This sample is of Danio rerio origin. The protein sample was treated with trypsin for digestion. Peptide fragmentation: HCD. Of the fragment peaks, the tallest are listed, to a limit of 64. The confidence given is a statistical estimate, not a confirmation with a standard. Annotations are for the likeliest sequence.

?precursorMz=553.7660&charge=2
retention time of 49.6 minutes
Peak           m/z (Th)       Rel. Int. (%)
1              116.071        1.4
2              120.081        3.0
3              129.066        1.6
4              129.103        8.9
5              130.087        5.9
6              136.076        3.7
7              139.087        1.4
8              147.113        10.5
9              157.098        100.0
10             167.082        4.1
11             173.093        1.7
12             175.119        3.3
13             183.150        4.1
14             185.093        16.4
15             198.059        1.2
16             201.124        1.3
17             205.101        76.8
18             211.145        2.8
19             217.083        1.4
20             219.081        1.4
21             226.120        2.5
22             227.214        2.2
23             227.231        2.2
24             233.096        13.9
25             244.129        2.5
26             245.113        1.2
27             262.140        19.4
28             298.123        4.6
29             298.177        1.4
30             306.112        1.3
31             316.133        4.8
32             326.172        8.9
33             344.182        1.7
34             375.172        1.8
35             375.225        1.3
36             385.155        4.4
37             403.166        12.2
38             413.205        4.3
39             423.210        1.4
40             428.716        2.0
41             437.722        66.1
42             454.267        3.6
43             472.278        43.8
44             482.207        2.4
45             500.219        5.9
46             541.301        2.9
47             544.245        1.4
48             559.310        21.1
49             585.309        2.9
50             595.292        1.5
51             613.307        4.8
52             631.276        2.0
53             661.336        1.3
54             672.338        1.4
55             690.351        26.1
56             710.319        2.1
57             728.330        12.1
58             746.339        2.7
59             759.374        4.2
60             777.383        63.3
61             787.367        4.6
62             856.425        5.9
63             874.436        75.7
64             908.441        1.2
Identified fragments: 147.113 -> y1; 262.140 -> y2; 375.225 -> y3; 472.278 -> y4; 559.310 -> y5; 690.351 -> y6; 777.383 -> y7; 874.436 -> y8; 437.722 -> y8^2; 233.096 -> b2; 129.103 -> y1-H2O; 130.087 -> y1-NH3; 244.129 -> y2-H2O; 245.113 -> y2-NH3; 454.267 -> y4-H2O; 541.301 -> y5-H2O; 672.338 -> y6-H2O; 759.374 -> y7-H2O; 856.425 -> y8-H2O; 428.716 -> y8-H2O^2; 205.101 -> a2; 157.098 -> internal PS-CO; 167.082 -> internal PS-H2O; 183.150 -> internal PI-CO; 185.093 -> internal PS; 211.145 -> internal PI; 219.081 -> internal SM; 298.123 -> internal MPS-H2O; 298.177 -> internal SPI; 306.112 -> internal SMS; 316.133 -> internal MPS; 326.172 -> internal PID; 403.166 -> internal PSMS; 413.205 -> internal SPID; 500.219 -> internal PSMSP; 613.307 -> internal PSMSPI
Assignment: TMPSMSPIDK
Reliability: 0.99
Not ruled out: none
Modifications: none
Molecular formula: C46H79N11O16S2
Precursor error: +2.4 ppm
Bonds covered: 8 of 9
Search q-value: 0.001
Species: Danio rerio
Residues the ladder does not order: T1-M2